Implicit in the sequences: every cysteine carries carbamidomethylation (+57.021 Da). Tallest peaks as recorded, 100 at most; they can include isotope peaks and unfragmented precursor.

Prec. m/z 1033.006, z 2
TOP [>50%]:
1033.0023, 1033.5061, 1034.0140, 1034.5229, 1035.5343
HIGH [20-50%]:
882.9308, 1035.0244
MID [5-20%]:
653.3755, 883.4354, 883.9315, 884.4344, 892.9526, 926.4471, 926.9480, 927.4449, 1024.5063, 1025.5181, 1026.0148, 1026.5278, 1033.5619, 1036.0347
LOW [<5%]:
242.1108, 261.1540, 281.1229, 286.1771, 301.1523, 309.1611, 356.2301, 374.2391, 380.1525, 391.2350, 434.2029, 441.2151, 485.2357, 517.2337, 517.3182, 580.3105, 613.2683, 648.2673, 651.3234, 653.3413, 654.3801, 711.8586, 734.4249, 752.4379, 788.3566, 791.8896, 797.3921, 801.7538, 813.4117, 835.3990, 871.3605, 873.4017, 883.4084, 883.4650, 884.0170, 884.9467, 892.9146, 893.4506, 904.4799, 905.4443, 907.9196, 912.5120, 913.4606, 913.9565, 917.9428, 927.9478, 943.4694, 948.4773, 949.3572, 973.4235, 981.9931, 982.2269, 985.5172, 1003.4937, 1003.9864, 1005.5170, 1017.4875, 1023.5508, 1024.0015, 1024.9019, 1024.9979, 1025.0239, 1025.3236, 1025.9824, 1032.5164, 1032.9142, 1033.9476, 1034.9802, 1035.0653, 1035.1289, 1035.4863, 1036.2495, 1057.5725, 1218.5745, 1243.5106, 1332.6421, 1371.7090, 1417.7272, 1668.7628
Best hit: NVSPSYGDSTFSAVHAALNK
Est. probability: 0.90
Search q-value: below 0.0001
Precursor neutral mass: 2063.997 Da
Stretches of unproven order: N1-V2, P4-S5, G7-T10, F11-A13, H15-A17, N19-K20
Annotated peaks: y2 = 261.1540, y3 = 374.2391, y6 = 653.3755, y7 = 752.4379, y10 = 1057.5725, y14 = 1417.7272, y17(2+) = 882.9308, y18(2+) = 926.4471, b3 = 301.1523, b5 = 485.2357, y3-18 = 356.2301, y18-17(2+) = 917.9428, parent-18(2+) = 1024.0015, parent-17(2+) = 1024.5063, parent(2+) = 1033.0023, y6 13C = 654.3801, y17(2+) 13C = 883.4354, y17(2+) 13C2 = 883.9315, y17(2+) 13C3 = 884.4344, y18(2+) 13C = 926.9480, y18(2+) 13C2 = 927.4449, y18(2+) 13C3 = 927.9478, parent(2+) 13C = 1033.5061, parent(2+) 13C2 = 1034.0140, parent(2+) 13C3 = 1034.5229

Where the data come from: The sample derives from Adineta vaga. The sample: material: whole animal soluble protein extract. Proteins were proteolysed with trypsin. Instrument for these spectra: timsTOF Pro.